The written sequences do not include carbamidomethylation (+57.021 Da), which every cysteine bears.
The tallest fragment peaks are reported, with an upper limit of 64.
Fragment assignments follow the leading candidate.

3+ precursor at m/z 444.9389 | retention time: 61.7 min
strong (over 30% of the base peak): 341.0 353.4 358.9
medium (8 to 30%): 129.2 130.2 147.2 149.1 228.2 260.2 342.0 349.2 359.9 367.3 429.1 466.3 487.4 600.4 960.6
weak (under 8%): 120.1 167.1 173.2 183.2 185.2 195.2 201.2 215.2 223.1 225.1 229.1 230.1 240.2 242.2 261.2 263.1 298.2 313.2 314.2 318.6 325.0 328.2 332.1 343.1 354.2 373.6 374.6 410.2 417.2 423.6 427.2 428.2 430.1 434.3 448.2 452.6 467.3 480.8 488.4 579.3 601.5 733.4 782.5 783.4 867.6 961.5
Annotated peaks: nothing assigned
Sequence: no peptide assigned
Precursor neutral mass: 1331.795 Da

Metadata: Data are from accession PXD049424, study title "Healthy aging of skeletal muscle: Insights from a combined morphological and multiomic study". Material from Homo sapiens was analysed. Label-free proteomic profiling of healthy human skeletal muscle biopsies from two groups, to describe molecular differences in muscle under physiological conditions. The proteomes of the two groups were compared as part of a combined morphological, transcriptomic and proteomic study. Experimental condition: material: skeletal muscle biopsy; clinical group: healthy (no neuromuscular disorder); extract: whole tissue protein lysate, tryptic digest. Peptides were produced with trypsin as the protease. The fragmentation method was HCD, and the measurements were made on Orbitrap Fusion Lumos. Fragment masses are of low resolution, good to about 0.5 m/z.